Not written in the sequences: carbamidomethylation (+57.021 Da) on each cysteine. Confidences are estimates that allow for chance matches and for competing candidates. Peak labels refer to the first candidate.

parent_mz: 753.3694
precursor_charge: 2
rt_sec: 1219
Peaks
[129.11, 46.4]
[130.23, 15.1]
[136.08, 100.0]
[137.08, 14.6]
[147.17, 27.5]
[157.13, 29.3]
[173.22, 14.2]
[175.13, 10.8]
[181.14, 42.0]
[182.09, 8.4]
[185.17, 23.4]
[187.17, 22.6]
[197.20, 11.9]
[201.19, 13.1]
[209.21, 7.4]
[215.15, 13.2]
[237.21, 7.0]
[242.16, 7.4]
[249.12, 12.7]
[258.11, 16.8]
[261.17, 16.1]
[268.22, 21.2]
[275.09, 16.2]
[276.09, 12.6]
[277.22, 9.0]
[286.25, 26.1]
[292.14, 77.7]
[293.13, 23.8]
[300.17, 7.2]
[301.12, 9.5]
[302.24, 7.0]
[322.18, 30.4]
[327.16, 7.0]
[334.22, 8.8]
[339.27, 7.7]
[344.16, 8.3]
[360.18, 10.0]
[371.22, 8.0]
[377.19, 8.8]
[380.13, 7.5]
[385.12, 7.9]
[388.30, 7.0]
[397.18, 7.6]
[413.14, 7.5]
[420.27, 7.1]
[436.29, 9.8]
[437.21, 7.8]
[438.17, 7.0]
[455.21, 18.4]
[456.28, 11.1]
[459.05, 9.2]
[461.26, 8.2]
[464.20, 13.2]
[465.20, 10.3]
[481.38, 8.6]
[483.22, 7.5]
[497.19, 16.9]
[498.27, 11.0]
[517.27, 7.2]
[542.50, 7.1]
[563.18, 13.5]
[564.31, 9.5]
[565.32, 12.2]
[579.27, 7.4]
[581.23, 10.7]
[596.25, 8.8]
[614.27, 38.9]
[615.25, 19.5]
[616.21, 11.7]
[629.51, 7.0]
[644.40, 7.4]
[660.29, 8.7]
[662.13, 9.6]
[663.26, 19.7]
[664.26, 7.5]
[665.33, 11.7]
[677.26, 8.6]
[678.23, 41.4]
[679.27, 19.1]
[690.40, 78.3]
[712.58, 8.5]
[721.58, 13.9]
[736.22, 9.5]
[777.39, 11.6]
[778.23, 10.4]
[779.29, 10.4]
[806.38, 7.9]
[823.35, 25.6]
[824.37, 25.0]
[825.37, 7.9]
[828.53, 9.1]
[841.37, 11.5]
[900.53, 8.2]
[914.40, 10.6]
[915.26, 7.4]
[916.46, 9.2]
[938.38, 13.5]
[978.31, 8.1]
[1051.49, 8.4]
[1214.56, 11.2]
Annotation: [(147.17, "y1"), (377.19, "y3"), (581.23, "y5"), (678.23, "y6"), (841.37, "y7"), (978.31, "y8"), (185.17, "b2"), (286.25, "b3"), (665.33, "b6"), (828.53, "b7"), (129.11, "y1-H2O"), (360.18, "y3-NH3"), (268.22, "b3-H2O"), (157.13, "a2"), (371.22, "a4"), (258.11, "a3 or y2-H2O"), (136.08, "immonium Y"), (679.27, "y6 M+1")]
Likeliest peptide: ALTLEHYPGM[+15.9949]TEK
P(correct): 0.99
Mods: oxidation on M10 | Mass error: +0.7 ppm | Bond coverage: 8 of 12 | Neutral mass: 1504.724 Da | Order not fixed by the main ion series: A1-L2, L4-E5, G9-M10, T11-E12

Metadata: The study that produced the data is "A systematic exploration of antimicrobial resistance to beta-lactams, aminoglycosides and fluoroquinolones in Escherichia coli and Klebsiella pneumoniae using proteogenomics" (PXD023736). The sample was obtained from Escherichia coli. Recorded for this sample: material: cell pellet; medium: Mueller-Hinton II broth; time: overnight culture. Digestion protease: trypsin. These are HCD spectra acquired on Orbitrap Fusion Lumos. Fragment tolerance: 0.5 m/z.